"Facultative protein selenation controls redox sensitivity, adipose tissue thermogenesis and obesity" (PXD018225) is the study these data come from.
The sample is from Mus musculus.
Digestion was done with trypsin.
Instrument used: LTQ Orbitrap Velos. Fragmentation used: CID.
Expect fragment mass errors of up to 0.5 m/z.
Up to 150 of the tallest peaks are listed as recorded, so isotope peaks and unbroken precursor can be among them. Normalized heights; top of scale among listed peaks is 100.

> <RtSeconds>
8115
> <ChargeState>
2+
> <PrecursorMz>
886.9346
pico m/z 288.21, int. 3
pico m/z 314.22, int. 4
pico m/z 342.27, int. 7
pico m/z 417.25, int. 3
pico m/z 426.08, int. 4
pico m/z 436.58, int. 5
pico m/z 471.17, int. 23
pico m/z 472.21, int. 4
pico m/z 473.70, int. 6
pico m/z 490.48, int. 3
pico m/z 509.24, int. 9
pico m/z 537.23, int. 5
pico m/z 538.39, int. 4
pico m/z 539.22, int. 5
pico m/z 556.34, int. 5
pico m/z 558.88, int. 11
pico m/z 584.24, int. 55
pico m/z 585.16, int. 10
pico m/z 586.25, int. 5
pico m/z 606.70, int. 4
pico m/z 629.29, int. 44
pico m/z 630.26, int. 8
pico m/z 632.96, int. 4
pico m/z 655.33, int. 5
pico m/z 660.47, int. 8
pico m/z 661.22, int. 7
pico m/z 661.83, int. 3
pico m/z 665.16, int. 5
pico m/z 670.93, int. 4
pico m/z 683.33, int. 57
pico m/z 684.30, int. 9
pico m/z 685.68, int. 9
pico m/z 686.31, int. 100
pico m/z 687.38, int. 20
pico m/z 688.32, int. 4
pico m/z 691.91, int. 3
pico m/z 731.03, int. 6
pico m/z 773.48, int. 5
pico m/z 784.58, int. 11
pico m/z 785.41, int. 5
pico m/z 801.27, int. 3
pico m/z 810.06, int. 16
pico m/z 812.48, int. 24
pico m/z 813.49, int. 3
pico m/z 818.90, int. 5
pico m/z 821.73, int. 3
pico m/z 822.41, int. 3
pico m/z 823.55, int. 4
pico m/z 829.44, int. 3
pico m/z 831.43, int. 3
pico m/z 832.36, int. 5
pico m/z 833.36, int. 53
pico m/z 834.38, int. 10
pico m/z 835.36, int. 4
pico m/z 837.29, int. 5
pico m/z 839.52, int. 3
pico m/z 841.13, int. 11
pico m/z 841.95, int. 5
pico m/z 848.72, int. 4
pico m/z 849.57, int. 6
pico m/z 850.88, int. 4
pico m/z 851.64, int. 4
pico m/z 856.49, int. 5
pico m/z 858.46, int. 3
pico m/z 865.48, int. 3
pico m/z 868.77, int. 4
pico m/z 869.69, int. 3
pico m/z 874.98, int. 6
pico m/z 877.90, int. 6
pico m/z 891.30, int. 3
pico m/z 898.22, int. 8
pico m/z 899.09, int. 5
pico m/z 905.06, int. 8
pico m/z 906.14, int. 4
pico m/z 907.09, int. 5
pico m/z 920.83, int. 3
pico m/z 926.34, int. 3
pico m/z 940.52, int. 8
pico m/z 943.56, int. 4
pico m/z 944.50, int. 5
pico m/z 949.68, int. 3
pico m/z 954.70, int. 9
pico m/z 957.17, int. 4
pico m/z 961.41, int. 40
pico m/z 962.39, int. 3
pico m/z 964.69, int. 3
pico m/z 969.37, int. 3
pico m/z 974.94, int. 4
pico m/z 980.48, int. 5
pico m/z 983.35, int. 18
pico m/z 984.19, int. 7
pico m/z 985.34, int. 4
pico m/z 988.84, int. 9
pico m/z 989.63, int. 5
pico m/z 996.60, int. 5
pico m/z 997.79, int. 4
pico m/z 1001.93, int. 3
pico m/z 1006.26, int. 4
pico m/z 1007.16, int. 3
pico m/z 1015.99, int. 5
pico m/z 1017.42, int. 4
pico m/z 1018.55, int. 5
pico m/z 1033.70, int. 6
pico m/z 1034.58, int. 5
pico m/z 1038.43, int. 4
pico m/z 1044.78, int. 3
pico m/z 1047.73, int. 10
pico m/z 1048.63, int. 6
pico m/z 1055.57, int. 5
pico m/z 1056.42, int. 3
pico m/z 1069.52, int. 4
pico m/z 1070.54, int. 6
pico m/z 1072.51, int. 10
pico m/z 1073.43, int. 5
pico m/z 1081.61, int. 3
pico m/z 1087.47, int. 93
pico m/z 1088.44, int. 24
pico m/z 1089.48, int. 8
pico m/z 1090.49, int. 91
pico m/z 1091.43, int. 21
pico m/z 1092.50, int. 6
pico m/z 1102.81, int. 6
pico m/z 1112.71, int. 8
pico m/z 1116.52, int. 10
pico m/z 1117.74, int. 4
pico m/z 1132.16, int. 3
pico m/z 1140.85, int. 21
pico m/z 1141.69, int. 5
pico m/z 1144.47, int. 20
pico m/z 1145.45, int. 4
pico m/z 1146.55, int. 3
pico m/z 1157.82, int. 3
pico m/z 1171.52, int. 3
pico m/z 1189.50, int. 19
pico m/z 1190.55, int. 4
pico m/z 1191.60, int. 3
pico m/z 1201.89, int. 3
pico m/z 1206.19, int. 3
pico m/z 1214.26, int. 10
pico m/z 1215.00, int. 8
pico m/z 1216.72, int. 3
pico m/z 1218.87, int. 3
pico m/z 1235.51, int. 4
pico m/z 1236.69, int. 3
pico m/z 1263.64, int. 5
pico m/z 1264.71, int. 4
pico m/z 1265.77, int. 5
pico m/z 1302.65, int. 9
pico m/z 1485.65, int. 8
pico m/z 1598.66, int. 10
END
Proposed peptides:
- C[Nethylmaleimide]LELVEQFGPDELR (confidence 99%)
Modified residues: N-ethylmaleimide on C1
Formula: C78H121N19O26S
Monoisotopic mass: 1771.8451 Da
Precursor error: +5.4 ppm
Cleavages seen: 10 of 13
Annotation: y2 at 288.21; y3 at 417.25; b3 at 471.17; b3 M+1 at 472.21; a4 at 556.34; b4 at 584.24; b4 M+1 at 585.16; y5 at 629.29; y5 M+1 at 630.26; a5 at 655.33; b5 at 683.33; b5 M+1 at 684.30; y6 at 686.31; y6 M+1 at 687.38; b6 at 812.48; b6 M+1 at 813.49; y7 at 833.36; y7 M+1 at 834.38; y8 at 961.41; y8 M+1 at 962.39; b8-H2O at 1069.52; b8-NH3 at 1070.54; y9-H2O at 1072.51; b8 at 1087.47; b8 M+1 at 1088.44; y9 at 1090.49; y9 M+1 at 1091.43; a9 at 1116.52; b9 at 1144.47; b9 M+1 at 1145.45; y10-H2O at 1171.52; y10 at 1189.50; y10 M+1 at 1190.55; y11 at 1302.65; b12 at 1485.65; b13 at 1598.66